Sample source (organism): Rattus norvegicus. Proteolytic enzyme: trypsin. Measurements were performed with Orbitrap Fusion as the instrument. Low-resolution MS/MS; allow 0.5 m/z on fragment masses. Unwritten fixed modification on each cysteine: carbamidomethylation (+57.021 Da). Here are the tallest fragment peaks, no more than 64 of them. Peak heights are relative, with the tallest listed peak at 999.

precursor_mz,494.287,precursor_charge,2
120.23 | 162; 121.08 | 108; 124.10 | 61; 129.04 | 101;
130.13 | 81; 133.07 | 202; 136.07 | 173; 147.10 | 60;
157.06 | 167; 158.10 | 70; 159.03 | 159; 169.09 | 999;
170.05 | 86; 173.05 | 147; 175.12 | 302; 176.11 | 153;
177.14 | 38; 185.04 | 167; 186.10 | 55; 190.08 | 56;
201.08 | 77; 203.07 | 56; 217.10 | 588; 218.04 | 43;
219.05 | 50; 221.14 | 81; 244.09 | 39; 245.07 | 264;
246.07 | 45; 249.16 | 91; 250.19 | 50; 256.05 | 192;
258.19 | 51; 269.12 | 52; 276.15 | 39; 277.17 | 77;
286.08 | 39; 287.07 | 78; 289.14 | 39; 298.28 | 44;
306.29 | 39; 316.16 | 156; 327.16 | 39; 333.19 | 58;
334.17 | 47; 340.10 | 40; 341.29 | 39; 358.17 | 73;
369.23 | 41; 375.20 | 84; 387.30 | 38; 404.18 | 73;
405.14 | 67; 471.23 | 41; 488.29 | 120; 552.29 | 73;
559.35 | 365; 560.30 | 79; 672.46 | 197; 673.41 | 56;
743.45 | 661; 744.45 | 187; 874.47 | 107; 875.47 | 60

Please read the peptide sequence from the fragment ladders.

The precursor at m/z 494.287 with charge 2+ has a neutral mass of 986.559 Da.

y fragments, read from the C-terminus, starting with one water and one proton (19.018):
y1 175.12: +156.10 = R
y3 375.20: +200.08 = possibly A + E, or L/I + S, or T + V (order not shown)
y4 488.29: +113.09 = L/I
y5 559.35: +71.06 = A
y6 672.46: +113.11 = L/I
y7 743.45: +70.99 = A
y8 874.47: +131.02 = M
What remains between the final y ion and the whole peptide (MH+)? 113.10 = L/I

b series | from N-terminus | start H+ (1.007):
b2 245.07: +244.06 = possibly D + E, or F + P, or L/I + M, or M(+15.99) + P (order not shown)
b3 316.16: +71.09 = A

Result: LMALAL[gap 200.08]R, incomplete where a mass is shown. Each L may be isoleucine.

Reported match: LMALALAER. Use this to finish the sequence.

AE accounts for the 200.08 gap (calc. 200.080).
Calculated mass 986.558 Da; observed 986.559 Da.

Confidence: very strong, 99%
Ion assignments:
mz,ion
743.45,y7
217.10,a2
559.35,y5
175.12,y1
245.07,b2
672.46,y6
744.45,y7 13C
157.06,y1-H2O
316.16,b3
488.29,y4
874.47,y8
375.20,y3
560.30,y5 13C
287.07,y2-NH3
358.17,y3-NH3
875.47,y8 13C
673.41,y6 13C
298.28,b3-H2O
471.23,y4-NH3
286.08,y2-H2O